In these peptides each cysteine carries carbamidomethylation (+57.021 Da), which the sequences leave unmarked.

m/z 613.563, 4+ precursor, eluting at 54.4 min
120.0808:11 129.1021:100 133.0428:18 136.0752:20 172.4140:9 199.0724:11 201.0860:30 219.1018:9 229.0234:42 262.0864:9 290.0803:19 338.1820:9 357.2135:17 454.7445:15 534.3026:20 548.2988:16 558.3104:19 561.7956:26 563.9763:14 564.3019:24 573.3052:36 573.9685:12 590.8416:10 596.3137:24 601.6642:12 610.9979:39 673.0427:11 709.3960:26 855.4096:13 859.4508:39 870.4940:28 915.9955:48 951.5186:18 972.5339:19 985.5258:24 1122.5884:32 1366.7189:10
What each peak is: b16(2+) (915.9955), b15(2+) (859.4508), b16(3+) (610.9979), b15(3+) (573.3052), b10 (1122.5884), y2-H2O (201.0860), int PRDNIL (709.3960), b10(2+) (561.7956), int PRDNI (596.3137), b17(2+) (972.5339), imm. C(cam) (133.0428), b8(2+) (454.7445), b2-H2O(2+) (120.0808), y2 (219.1018)
Top hit: KQSAKDHIVDPRDNILIECEA - good
Mods: only the fixed ones
Molecular formula: C103H171N31O36S
Theoretical neutral mass: 2450.2224 Da
Taxon: Homo sapiens
Order not shown by the fragments: K1-I8, V9-D10, P11-I15, E18-C19, E20-A21

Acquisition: Sample species: Homo sapiens. Sample details: material: frontal cortex; clinical group: Alzheimer's disease. Protein cleavage by Lys-N. Acquired on Orbitrap Eclipse with HCD.